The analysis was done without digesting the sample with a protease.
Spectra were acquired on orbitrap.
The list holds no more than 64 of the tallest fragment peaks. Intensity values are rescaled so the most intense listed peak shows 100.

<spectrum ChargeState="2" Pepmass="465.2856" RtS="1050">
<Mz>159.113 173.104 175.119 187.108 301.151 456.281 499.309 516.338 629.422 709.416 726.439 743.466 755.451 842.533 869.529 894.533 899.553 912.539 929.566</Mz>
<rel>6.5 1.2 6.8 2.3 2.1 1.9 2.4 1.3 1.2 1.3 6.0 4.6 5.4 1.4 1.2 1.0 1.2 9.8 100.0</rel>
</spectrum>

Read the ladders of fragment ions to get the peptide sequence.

With m/z 465.2856 and charge 2+, the precursor has a neutral mass of 928.557 Da.

y series, reading in from the C-terminus, initial value water plus a proton (19.018):
y1 175.119: +156.101 = R
y(n) 516.338: +341.219 = a stretch of undetermined residues
y(n) 629.422: +113.084 = L/I
y(n) 743.466: +114.044 = N
y(n) 842.533: +99.067 = V
From the final y ion to the full peptide (MH+): 87.03 = S

The b series goes from the N-terminus, and its starting value is a proton (1.007):
b2 187.108: +186.101 = a gap consistent with S + V
b3 301.151: +114.043 = N
b(n) 755.451: +454.300 = a stretch of undetermined residues
From the last b ion to the whole peptide (MH+, less water): 156.10 = R

Partial sequence: SVNL[341.219 Da]R. Mass does not tell L from I, so L stands for either.

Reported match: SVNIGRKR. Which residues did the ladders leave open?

341.219: GRK, 341.218 by calculation
The peptide's calculated mass is 928.557 Da.

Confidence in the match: 0.99
Assigned peaks: {"a2": 159.113, "y1": 175.119, "b2": 187.108, "b3": 301.151, "precursor-H2O 2+": 456.281, "y4-NH3": 499.309, "y4": 516.338, "y5": 629.422, "y6-NH3": 726.439, "y6": 743.466, "b7": 755.451, "y7": 842.533, "precursor": 929.566}